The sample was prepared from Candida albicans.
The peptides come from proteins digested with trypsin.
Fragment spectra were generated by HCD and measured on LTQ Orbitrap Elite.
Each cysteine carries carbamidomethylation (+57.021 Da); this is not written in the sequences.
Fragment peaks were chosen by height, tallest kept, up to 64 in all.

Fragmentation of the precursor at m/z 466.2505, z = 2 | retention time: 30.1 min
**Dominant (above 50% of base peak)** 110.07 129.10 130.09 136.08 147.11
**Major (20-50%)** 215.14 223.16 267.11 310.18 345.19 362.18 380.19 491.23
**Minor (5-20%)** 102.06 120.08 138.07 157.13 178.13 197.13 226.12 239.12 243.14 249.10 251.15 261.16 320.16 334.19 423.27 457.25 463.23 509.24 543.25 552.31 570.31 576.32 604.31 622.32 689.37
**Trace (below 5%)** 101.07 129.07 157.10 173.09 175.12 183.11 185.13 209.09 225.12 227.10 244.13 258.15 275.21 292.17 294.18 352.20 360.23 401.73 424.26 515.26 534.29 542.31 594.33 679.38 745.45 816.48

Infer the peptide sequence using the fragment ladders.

Precursor m/z 466.2505, charge 2+, neutral mass 930.486 Da.

Beginning at water plus a proton (19.018), read the y ions from the C-terminus:
y1 147.11: +128.09 = K
y2 310.18: +163.07 = Y
y3 423.27: +113.09 = L/I
y4 552.31: +129.04 = E
y5 689.37: +137.06 = H
Intact peptide (MH+) less the final y ion: 242.12 = tentatively E + L/I, or K + N, order unknown

b-ion series, N-terminus onward, starting at 1.007 (a proton):
b2 243.14: +242.13 = tentatively E + L/I, or K + N, order unknown
b3 380.19: +137.05 = H
b4 509.24: +129.05 = E
b5 622.32: +113.08 = L/I
Taking water and the last b ion from MH+ leaves 291.16 = tentatively K + Y, order unknown

These singly charged ions give only part of the sequence: <242.13>HELYK. L = Leu or Ile.

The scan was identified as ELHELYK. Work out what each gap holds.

The gap of 242.13 is EL, calculated 242.127.
Whole peptide: calculated 930.481 Da, measured 930.486.

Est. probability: 0.99
Assigned peaks: 110.07 [imm. H], 129.10 [y1-18], 130.09 [y1-17], 147.11 [y1], 136.08 [imm. Y], 215.14 [a2], 362.18 [b3-18], 491.23 [b4-18], 380.19 [b3], 345.19 [y5(2+)], 223.16 [int. LH-28], 267.11 [int. HE], 310.18 [y2], 251.15 [int. LH], 689.37 [y5], 552.31 [y4], 457.25 [precursor-18(2+)], 604.31 [b5-18], 509.24 [b4], 102.06 [a1], 423.27 [y3], 622.32 [b5], 239.12 [int. HE-28], 243.14 [b2], 249.10 [int. HE-18], 534.29 [y4-18], 401.73 [y6(2+)], 292.17 [y2-18], 225.12 [b2-18], 352.20 [a3], 594.33 [a5]